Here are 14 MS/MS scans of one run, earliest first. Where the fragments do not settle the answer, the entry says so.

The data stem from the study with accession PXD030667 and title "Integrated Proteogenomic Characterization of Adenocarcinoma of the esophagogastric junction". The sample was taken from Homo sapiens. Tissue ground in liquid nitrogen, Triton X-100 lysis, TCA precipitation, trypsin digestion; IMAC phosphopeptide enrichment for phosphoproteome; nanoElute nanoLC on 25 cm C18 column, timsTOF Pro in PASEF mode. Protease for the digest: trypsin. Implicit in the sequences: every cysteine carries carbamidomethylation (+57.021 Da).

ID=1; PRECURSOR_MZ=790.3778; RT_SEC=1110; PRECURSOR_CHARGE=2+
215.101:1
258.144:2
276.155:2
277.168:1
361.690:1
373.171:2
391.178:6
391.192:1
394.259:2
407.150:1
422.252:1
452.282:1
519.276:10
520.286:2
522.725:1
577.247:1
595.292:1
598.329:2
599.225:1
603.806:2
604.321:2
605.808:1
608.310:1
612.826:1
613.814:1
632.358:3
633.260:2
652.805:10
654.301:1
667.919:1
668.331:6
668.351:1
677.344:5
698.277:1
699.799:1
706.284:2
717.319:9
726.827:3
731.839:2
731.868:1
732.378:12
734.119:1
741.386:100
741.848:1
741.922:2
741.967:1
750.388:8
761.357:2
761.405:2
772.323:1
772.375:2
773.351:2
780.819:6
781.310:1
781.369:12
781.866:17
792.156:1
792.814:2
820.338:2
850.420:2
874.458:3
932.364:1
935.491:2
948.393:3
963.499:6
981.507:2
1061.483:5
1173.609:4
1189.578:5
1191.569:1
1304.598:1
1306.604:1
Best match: unassigned

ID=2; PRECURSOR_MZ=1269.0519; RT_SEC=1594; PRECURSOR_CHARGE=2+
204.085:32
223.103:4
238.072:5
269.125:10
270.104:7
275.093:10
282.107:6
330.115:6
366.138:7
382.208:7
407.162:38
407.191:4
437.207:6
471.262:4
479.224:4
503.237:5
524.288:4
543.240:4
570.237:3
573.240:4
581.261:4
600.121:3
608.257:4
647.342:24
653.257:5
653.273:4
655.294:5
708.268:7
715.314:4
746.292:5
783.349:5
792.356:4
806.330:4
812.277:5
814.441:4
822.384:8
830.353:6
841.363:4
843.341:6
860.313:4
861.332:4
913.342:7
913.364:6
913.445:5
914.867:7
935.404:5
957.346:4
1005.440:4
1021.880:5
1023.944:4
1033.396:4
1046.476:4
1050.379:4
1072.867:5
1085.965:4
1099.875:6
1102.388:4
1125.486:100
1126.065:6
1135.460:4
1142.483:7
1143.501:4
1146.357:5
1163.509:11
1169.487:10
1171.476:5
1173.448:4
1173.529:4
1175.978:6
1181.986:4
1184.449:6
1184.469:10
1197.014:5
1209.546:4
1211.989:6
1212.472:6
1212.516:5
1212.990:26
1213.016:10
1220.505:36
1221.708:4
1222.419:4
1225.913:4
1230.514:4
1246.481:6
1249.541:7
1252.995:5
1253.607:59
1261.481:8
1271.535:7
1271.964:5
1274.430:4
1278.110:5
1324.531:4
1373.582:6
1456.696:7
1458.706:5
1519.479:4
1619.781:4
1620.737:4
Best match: no confident match

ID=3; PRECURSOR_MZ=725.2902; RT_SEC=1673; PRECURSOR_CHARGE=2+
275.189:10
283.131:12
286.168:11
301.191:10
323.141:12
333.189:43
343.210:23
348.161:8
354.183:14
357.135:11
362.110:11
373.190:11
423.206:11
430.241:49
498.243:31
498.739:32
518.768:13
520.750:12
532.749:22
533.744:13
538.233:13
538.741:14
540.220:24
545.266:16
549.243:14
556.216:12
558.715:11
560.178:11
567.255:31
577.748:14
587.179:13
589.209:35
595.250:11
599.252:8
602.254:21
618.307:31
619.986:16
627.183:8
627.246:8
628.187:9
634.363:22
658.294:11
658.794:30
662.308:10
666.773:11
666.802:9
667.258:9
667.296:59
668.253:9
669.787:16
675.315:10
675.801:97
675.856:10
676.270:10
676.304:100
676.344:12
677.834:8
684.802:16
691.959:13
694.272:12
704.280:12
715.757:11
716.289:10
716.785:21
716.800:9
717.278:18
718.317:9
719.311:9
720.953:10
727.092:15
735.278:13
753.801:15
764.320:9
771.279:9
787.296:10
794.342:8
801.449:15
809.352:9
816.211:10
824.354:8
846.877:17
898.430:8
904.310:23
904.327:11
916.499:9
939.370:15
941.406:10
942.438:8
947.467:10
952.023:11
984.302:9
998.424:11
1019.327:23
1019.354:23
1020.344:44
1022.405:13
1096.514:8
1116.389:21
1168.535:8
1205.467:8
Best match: not identified

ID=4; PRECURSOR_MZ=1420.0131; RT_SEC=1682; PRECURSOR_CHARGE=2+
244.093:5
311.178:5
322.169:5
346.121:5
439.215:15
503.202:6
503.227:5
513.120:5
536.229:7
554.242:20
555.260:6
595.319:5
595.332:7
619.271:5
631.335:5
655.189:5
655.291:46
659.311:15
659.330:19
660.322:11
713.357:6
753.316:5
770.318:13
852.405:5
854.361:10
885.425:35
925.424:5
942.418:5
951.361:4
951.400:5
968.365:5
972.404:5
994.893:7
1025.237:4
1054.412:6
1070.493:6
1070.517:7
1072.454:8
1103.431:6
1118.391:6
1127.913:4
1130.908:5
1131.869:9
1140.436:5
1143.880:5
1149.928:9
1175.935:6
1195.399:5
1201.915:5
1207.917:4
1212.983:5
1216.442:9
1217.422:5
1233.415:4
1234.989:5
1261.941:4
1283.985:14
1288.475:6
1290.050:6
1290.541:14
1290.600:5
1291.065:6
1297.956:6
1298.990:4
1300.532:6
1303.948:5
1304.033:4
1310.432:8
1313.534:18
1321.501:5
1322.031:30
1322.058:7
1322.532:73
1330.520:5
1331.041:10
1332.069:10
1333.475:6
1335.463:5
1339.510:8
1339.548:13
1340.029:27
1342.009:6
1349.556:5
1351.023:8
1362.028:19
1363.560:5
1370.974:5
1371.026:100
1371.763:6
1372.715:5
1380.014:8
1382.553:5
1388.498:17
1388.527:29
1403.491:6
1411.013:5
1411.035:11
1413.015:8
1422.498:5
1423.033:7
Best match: GLM[Oxidation]AGGRPEGQY[Phospho]SEDEDT[Phospho]DTDEYK
Assignment confidence: 0.70
Other contenders: GLM[Oxidation]AGGRPEGQY[Phospho]S[Phospho]EDEDTDTDEYK (0.20)
These differ only in where the modification sits.
Ions assigned (top candidate): 346.121 [int(TDE)], 439.215 [y(3)+], 503.227 [b(6)+], 513.120 [int(DT[Phospho]DT)], 536.229 [y(4)-H2O+], 554.242 [y(4)+], 595.332 [b(7)-CH4SO+], 631.335 [a(7)+], 655.291 [y(5)+], 659.330 [b(7)+], 770.318 [y(6)+], 885.425 [b(9)+], 925.424 [b(10)-NH3+], 968.365 [y(8)-H3PO4+], 1070.493 [b(11)+], 1195.399 [y(9)+], 1216.442 [b(22)-H3PO4++], 1217.422 [y(20)-NH3++], 1297.956 [b(23)-H3PO4++], 1310.432 [y(10)+], 1313.534 [b(12)+], 1371.026 [precursor-H3PO4++], 1382.553 [b(13)-H2O+], 1411.013 [precursor-H2O++]

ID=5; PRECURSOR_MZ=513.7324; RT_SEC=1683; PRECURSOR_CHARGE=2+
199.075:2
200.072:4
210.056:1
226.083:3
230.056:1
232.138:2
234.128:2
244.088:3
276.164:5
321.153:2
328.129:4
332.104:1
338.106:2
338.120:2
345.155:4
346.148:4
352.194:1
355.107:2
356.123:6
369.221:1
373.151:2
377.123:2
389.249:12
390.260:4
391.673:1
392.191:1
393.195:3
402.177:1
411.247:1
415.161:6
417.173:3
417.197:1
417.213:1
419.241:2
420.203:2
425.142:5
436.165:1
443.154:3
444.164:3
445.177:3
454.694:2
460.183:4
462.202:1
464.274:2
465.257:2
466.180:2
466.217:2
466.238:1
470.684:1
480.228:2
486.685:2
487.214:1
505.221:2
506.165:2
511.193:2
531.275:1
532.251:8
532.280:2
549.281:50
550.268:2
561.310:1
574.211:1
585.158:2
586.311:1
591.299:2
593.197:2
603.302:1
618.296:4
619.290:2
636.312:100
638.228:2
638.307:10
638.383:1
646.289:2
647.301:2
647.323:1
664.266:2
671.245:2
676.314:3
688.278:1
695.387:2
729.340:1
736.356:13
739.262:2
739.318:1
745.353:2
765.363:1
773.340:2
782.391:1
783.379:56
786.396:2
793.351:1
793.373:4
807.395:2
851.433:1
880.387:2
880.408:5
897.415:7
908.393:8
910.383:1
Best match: ENFSCLTR
Assignment confidence: 0.95
Formula: C42H67N13O15S
Calculated mass: 1025.4600 Da
Matched intensity: 58%
Backbone bonds with an ion: 6 of 7
Stretches of unproven order: T7-R8
Ions assigned: 226.083 [b(2)-H2O+], 276.164 [y(2)+], 373.151 [b(3)-H2O+], 389.249 [y(3)+], 392.191 [y(6)++], 460.183 [b(4)-H2O+], 462.202 [int(SCLT)], 505.221 [precursor-NH3++], 531.275 [y(4)-H2O+], 532.251 [y(4)-NH3+], 549.281 [y(4)+], 618.296 [y(5)-H2O+], 619.290 [y(5)-NH3+], 636.312 [y(5)+], 638.228 [b(5)+], 765.363 [y(6)-H2O+], 783.379 [y(6)+], 880.408 [y(7)-NH3+], 897.415 [y(7)+]

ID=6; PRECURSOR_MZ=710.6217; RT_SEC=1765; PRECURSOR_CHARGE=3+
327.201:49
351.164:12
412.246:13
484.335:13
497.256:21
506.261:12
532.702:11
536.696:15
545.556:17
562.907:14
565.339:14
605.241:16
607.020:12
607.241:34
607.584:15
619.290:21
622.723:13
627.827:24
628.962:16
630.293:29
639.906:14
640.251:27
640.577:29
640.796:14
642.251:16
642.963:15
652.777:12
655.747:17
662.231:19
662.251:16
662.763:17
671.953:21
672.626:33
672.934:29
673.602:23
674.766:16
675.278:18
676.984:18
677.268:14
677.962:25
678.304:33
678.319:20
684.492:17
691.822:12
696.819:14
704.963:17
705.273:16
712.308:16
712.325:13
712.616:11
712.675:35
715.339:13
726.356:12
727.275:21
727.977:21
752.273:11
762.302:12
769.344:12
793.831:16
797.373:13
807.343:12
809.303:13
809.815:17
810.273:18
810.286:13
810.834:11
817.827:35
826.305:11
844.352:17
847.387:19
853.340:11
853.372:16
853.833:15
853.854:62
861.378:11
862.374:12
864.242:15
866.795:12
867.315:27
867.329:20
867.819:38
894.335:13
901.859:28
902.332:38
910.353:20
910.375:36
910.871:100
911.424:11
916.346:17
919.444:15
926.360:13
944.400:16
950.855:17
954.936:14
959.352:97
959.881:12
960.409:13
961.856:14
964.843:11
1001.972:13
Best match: LVNALS[Phospho]EDTGHSSY[Phospho]PSHR
Assignment confidence: 0.25
Other contenders: LVNALSEDTGHS[Phospho]S[Phospho]YPSHR (0.10); LVNALSEDTGHS[Phospho]SYPS[Phospho]HR (0.10); LVNALS[Phospho]EDTGHSS[Phospho]YPSHR (0.05)
These differ only in where the modification sits.
Ions assigned (top candidate): 327.201 [b(3)+], 639.906 [y(16)+++], 652.777 [b(12)++], 662.251 [y(11)++], 672.934 [y(17)+++], 677.962 [precursor-H3PO4+++], 678.319 [b(6)+], 704.963 [precursor-NH3+++], 809.303 [y(6)-NH3+], 810.286 [y(13)++], 817.827 [y(14)-H3PO4++], 853.340 [y(15)-H3PO4++], 902.332 [y(15)++], 910.375 [y(16)-H3PO4++], 950.855 [y(16)-NH3++], 959.352 [y(16)++]

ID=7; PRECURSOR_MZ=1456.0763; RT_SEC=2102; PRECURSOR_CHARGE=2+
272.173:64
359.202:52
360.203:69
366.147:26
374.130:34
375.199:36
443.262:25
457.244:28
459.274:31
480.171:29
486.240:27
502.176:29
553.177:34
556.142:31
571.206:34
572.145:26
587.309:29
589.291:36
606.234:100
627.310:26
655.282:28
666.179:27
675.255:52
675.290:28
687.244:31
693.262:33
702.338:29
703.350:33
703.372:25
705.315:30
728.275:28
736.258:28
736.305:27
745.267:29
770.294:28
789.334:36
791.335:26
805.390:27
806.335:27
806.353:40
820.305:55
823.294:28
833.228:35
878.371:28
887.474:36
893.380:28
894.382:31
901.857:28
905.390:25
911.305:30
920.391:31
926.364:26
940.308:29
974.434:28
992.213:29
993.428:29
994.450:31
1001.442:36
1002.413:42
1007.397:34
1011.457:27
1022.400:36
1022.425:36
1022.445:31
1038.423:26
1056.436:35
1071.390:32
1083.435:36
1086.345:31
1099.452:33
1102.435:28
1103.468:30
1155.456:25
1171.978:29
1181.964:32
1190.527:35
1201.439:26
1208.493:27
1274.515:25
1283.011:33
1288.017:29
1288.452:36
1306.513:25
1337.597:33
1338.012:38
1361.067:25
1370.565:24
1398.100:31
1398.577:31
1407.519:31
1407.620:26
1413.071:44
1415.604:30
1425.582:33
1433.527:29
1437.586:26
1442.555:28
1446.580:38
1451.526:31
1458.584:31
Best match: SISQSSTDSYSSAASYTDS[Phospho]SDDETSPR
Assignment confidence: 0.20
Other contenders: SISQSSTDSYSSAASYTDSS[Phospho]DDETSPR (0.20); SISQSSTDSYSSAASYT[Phospho]DSSDDETSPR (0.05); SISQSSTDSYSSAAS[Phospho]YTDSSDDETSPR (0.05)
These differ only in where the modification sits.
Ions assigned (top candidate): 272.173 [y(2)+], 359.202 [y(3)+], 589.291 [y(5)+], 789.334 [b(8)-NH3+], 806.353 [b(8)+], 893.380 [b(9)+], 894.382 [b(9)+ isotope], 1038.423 [b(10)-H2O+], 1056.436 [b(10)+]

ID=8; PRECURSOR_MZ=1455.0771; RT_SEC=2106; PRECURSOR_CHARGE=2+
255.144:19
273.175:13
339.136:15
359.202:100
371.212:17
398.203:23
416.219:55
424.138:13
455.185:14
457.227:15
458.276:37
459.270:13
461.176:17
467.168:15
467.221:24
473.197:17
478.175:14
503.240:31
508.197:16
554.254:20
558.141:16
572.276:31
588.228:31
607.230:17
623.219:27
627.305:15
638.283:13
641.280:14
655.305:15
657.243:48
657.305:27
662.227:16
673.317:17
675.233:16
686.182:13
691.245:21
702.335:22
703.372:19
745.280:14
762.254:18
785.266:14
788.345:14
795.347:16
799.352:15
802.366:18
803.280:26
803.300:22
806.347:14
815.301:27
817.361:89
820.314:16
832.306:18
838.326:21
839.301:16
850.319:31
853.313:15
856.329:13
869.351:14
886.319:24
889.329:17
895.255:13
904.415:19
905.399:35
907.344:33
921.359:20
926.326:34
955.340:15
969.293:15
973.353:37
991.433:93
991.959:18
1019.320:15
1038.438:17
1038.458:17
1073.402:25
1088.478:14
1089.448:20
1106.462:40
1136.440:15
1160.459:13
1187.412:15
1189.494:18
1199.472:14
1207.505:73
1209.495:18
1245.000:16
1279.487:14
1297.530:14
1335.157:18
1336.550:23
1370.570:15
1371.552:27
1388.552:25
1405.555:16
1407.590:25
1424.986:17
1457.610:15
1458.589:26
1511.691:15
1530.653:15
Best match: SISQSS[Phospho]TDSYSSAASYTDSSDDEVSPR
Assignment confidence: 0.25
Other contenders: SISQSSTDS[Phospho]YSSAASYTDSSDDEVSPR (0.25); SISQSSTDSYSS[Phospho]AASYTDSSDDEVSPR (0.15); SISQSST[Phospho]DSYSSAASYTDSSDDEVSPR (0.10)
These differ only in where the modification sits.
Ions assigned (top candidate): 255.144 [y(2)-NH3+], 359.202 [y(3)+], 398.203 [b(4)-H2O+], 416.219 [b(4)+], 458.276 [y(4)+], 503.240 [b(5)+], 572.276 [b(6)-H3PO4+], 673.317 [b(7)-H3PO4+], 702.335 [y(6)+], 788.345 [b(8)-H3PO4+], 799.352 [y(7)-H2O+], 817.361 [y(7)+], 886.319 [b(8)+], 904.415 [y(8)+], 955.340 [b(9)-H2O+], 973.353 [b(9)+], 991.433 [y(9)+], 1038.438 [b(10)-H3PO4+], 1089.448 [y(10)-NH3+], 1106.462 [y(10)+], 1189.494 [y(11)-H2O+], 1207.505 [y(11)+], 1370.570 [y(12)+], 1457.610 [y(13)+]

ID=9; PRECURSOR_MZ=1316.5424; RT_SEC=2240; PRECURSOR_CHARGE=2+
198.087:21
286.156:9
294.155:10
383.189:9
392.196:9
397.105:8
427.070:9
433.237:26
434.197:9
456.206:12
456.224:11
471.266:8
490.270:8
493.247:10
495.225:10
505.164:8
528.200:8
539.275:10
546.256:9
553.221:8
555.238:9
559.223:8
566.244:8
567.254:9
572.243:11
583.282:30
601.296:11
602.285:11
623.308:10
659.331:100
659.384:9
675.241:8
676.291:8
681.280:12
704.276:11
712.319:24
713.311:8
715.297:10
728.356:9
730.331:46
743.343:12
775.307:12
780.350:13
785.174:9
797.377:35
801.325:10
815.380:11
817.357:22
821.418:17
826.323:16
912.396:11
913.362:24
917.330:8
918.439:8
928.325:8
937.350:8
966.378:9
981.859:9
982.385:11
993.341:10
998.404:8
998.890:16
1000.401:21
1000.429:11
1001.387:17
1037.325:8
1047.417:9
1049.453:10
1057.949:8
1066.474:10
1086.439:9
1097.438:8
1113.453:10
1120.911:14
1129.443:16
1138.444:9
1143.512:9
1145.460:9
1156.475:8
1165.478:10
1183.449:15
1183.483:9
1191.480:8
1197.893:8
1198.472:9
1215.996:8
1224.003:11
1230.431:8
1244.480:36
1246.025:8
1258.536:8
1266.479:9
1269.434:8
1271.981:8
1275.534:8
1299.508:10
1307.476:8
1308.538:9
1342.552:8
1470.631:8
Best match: GLNTSQESDDDILDESSS[Phospho]PEGTQK
Assignment confidence: 0.98
Formula: C101H163N28O52P
Calculated mass: 2631.0709 Da
Matched intensity: 37%
Backbone bonds with an ion: 13 of 23
Stretches of unproven order: G1-Q6, P19-E20, G21-K24
Ions assigned: 433.237 [y(4)+], 456.206 [b(5)-NH3+], 583.282 [b(6)-H2O+], 601.296 [b(6)+], 659.331 [y(6)+], 712.319 [b(7)-H2O+], 713.311 [b(7)-NH3+], 728.356 [y(7)-H3PO4+], 730.331 [b(7)+], 815.380 [y(8)-H3PO4+], 817.357 [b(8)+], 826.323 [y(7)+], 913.362 [y(8)+], 982.385 [y(9)-H2O+], 1000.401 [y(9)+], 1047.417 [b(10)+], 1129.443 [y(10)+], 1165.478 [y(21)-H2O++], 1244.480 [y(11)+], 1275.534 [b(12)+], 1470.631 [y(13)+]

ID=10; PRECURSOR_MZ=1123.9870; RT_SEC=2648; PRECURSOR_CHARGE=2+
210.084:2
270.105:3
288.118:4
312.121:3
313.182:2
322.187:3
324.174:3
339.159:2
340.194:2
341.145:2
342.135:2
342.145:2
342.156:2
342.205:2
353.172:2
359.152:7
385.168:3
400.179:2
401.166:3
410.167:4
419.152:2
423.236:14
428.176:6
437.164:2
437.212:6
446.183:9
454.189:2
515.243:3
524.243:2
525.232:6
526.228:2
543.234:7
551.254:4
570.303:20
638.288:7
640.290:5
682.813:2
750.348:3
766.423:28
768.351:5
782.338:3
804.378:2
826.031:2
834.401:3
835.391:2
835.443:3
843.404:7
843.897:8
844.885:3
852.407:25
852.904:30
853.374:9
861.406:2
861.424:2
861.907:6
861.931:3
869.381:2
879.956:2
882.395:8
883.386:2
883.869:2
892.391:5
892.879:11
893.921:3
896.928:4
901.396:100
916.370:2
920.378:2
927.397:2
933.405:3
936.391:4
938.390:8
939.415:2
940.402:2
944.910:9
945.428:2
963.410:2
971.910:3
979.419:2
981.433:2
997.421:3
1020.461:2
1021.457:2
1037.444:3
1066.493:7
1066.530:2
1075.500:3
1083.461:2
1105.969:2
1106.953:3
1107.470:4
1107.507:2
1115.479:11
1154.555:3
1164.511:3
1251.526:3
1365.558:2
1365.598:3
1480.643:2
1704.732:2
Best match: GTEASPPQNNSGSSS[Phospho]PVFTFR
Assignment confidence: 0.95
Formula: C92H140N27O37P
Calculated mass: 2245.9641 Da
Matched intensity: 70%
Backbone bonds with an ion: 16 of 20
Stretches of unproven order: G1-E3, P16-V17, F20-R21
Ions assigned: 270.105 [b(3)-H2O+], 288.118 [b(3)+], 322.187 [y(2)+], 341.145 [b(4)-H2O+], 359.152 [b(4)+], 385.168 [int(EASP)], 423.236 [y(3)+], 428.176 [b(5)-H2O+], 437.212 [int(PPQN)], 446.183 [b(5)+], 515.243 [a(6)+], 525.232 [b(6)-H2O+], 543.234 [b(6)+], 551.254 [int(PPQNN)], 570.303 [y(4)+], 638.288 [int(PPQNNS)], 640.290 [b(7)+], 750.348 [b(8)-H2O+], 766.423 [y(6)+], 768.351 [b(8)+], 835.443 [y(7)-H3PO4+], 852.407 [y(16)-H3PO4++], 852.904 [y(16)-H3PO4++ isotope], 882.395 [b(9)+], 892.391 [y(16)-H2O++], 892.879 [y(16)-NH3++], 901.396 [y(16)++], 933.405 [y(7)+], 936.391 [y(17)-NH3++], 944.910 [y(17)++], 971.910 [y(18)-NH3++], 979.419 [b(10)-NH3+], 1020.461 [y(8)+], 1066.530 [y(10)-H3PO4+], 1083.461 [b(11)+], 1107.470 [y(9)+], 1115.479 [precursor-NH3++], 1164.511 [y(10)+], 1251.526 [y(11)+], 1365.598 [y(12)+], 1480.643 [b(16)-H3PO4+], 1704.732 [y(15)+]

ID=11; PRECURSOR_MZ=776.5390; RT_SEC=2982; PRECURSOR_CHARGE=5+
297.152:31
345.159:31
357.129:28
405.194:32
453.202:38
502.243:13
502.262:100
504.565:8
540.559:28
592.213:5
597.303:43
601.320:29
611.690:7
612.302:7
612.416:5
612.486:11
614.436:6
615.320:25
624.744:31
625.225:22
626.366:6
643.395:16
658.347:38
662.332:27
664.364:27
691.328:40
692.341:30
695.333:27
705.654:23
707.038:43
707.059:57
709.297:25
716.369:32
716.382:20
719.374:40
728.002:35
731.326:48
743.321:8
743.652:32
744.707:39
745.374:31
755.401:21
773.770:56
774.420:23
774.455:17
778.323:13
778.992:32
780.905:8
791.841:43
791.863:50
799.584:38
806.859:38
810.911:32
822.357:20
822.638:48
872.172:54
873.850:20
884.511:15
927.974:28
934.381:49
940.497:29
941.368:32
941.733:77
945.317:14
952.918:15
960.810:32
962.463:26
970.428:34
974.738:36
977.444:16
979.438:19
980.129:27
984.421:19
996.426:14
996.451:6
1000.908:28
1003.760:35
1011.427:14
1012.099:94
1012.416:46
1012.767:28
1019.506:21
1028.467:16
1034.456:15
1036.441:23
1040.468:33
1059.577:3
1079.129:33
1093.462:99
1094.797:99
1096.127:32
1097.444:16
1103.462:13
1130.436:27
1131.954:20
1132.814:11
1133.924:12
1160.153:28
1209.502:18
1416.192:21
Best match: none found

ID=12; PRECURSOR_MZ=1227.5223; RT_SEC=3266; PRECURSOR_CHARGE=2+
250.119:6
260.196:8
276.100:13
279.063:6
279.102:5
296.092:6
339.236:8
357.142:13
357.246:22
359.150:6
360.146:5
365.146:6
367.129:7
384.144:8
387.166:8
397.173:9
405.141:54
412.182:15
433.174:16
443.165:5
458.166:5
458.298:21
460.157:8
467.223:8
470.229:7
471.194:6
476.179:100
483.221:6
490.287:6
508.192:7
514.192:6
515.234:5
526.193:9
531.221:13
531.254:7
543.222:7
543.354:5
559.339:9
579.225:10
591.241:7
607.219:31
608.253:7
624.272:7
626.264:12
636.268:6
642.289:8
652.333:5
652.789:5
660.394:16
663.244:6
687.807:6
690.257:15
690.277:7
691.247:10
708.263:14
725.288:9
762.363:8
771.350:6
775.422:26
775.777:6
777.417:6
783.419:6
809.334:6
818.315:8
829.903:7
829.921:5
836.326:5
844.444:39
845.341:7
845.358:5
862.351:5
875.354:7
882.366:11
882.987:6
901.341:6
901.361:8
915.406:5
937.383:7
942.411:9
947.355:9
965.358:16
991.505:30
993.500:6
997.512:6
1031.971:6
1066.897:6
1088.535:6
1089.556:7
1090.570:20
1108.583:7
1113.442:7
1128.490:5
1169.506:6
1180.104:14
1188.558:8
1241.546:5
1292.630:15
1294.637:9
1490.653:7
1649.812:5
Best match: M[Oxidation]QEAMTQEVSDVFS[Phospho]DTTTPIK
Assignment confidence: 0.99
Formula: C99H161N24O42PS2
Calculated mass: 2453.0379 Da
Matched intensity: 54%
Backbone bonds with an ion: 15 of 20
Stretches of unproven order: M1-Q2, V9-D11, V12-F13, I20-K21
Ions assigned: 260.196 [y(2)+], 276.100 [b(2)+], 339.236 [y(3)-H2O+], 357.246 [y(3)+], 405.141 [b(3)+], 412.182 [b(4)-CH4SO+], 433.174 [int(EAMT)], 458.166 [b(4)-H2O+], 458.298 [y(4)+], 476.179 [b(4)+], 543.222 [b(5)-CH4SO+], 559.339 [y(5)+], 579.225 [a(5)+], 607.219 [b(5)+], 660.394 [y(6)+], 690.257 [b(6)-H2O+], 691.247 [b(6)-NH3+], 708.263 [b(6)+], 775.422 [y(7)+], 818.315 [b(7)-H2O+], 836.326 [b(7)+], 844.444 [y(8)-H3PO4+], 915.406 [y(16)-H2O++], 942.411 [y(8)+], 947.355 [b(8)-H2O+], 965.358 [b(8)+], 991.505 [y(9)-H3PO4+], 1090.570 [y(10)-H3PO4+], 1188.558 [y(10)+], 1292.630 [y(12)-H3PO4+]

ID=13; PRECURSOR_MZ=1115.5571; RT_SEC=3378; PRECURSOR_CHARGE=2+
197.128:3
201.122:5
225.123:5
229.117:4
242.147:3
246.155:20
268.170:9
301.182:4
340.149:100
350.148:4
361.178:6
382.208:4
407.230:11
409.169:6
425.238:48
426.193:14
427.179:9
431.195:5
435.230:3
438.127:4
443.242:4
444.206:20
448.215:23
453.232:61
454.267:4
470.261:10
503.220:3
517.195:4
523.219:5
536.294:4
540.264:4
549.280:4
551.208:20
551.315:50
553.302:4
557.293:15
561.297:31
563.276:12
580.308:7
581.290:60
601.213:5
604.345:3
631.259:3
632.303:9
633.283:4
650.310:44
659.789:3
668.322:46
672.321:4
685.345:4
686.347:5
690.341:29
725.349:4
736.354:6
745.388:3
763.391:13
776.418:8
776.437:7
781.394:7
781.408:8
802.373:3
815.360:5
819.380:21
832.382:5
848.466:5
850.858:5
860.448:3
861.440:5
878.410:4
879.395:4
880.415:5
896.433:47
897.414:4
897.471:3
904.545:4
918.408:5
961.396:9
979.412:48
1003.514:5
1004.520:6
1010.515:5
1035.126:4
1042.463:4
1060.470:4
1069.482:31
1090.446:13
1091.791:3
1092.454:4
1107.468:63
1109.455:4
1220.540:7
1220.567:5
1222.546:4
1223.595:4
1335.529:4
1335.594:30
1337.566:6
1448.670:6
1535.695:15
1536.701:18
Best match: not identified

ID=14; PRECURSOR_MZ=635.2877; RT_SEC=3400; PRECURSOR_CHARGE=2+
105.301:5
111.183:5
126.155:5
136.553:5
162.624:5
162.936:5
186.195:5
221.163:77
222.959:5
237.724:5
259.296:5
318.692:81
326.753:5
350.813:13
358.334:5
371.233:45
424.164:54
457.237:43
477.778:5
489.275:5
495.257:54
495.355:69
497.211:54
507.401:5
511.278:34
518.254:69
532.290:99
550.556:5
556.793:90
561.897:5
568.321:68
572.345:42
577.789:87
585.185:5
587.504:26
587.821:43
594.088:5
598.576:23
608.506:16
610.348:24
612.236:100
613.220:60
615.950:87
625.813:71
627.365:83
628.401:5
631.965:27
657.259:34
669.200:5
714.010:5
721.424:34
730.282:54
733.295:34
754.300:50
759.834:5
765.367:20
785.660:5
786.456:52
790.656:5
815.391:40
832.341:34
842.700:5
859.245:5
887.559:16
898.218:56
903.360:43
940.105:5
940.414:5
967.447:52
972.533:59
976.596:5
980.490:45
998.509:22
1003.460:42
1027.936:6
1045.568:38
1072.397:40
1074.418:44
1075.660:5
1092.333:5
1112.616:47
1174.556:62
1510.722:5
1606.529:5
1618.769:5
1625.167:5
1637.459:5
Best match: unassigned